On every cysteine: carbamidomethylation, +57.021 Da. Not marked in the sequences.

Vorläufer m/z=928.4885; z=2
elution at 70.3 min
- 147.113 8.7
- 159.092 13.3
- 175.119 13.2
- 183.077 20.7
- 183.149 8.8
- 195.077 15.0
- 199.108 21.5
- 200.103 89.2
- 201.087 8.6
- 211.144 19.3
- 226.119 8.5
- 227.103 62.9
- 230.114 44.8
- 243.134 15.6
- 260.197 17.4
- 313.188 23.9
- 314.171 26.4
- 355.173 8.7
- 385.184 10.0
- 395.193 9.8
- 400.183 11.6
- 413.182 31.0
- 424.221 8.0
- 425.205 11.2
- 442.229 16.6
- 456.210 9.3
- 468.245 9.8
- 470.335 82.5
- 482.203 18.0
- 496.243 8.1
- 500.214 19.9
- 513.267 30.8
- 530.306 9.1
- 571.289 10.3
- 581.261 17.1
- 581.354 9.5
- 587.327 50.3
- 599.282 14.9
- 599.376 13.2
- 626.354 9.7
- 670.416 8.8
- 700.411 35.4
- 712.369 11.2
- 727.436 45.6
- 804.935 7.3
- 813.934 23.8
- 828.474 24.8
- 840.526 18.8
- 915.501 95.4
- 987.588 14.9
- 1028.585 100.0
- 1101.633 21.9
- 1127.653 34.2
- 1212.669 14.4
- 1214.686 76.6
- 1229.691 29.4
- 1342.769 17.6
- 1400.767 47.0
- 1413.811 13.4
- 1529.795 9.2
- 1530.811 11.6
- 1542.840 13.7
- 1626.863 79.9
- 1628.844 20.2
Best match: TQPEWSVLSQIGNQLR (0.99)
PTMs: none; Elemental formula: C81H130N24O26; Calculated mass: 1854.9588 Da; Mass error: +2.0 ppm; Cleavages seen: 11 of 15; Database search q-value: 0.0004; Precursor neutral mass: 1854.962 Da; Termini: one end was not made by the enzyme; Order not shown by the fragments: T1-Q2, P3-E4, N13-L15
What each peak is: 1028.59 [y9]; 915.50 [y8]; 1626.86 [y14]; 1214.69 [y11]; 227.10 [int(PE)]; 587.33 [y5]; 1400.77 [y12]; 230.11 [b2]; 700.41 [y6]; 1127.65 [y10]; 413.18 [int(PEW)]; 828.47 [y7]; 813.93 [y14^2]; 199.11 [int(PE-CO)]; 500.21 [int(PEWS)]; 599.28 [int(PEWSV)]; 159.09 [imm W]; 175.12 [y1]; 712.37 [int(PEWSVL)]; 456.21 [b4]; 530.31 [y4]; 226.12 [int(QP)]; 804.94 [y14-H2O^2]

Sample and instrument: Enzyme: trypsin. Fragmentation = HCD.